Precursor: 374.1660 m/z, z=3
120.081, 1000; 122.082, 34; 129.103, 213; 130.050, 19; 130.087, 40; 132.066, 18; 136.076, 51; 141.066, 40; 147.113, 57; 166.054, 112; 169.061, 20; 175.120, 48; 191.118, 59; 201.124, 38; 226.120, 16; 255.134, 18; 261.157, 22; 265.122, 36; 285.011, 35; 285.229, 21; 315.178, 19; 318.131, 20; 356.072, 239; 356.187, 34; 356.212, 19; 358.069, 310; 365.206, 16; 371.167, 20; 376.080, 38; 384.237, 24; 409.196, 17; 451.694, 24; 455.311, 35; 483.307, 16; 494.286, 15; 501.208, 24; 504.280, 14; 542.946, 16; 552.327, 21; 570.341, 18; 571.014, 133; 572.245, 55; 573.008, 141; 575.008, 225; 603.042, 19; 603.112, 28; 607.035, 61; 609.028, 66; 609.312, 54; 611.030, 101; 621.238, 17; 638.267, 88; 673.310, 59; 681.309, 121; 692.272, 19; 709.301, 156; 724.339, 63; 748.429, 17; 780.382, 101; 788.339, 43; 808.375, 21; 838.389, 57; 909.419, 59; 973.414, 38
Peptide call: FANDDRHVM[+15.9949]
Match confidence: high, 99%
Mods: oxidation on M9
Elemental formula: C46H69N15O16S
Monoisotopic mass: 1119.4767 Da
Precursor mass error: -0.5 ppm
Intensity explained: 36%
Bonds covered: 6 of 8
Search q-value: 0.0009
Source protein: Spermatid perinuclear RNA-binding protein (STRBP, Q96SI9)
Observed mass: 1119.476 Da
Residues whose order the peaks leave open: D5-H7
Explained peaks: 120.081 Imm-F | 166.054 y1 | 724.339 y6-CH4SO | 673.310 y5 | 909.419 y8-CH4SO | 191.118 a2 | 609.312 y5-CH4SO | 788.339 y6 | 973.414 y8 | 201.124 y2-CH4SO | 265.122 y2 | 451.694 y7++ | 501.208 int NDDR | 409.196 int DRH | 494.286 y4-CH4SO

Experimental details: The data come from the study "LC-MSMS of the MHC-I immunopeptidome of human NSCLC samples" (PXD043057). Organism: Homo sapiens. Which protease was used? None; the peptides were measured undigested. Mass spectrometer used: orbitrap.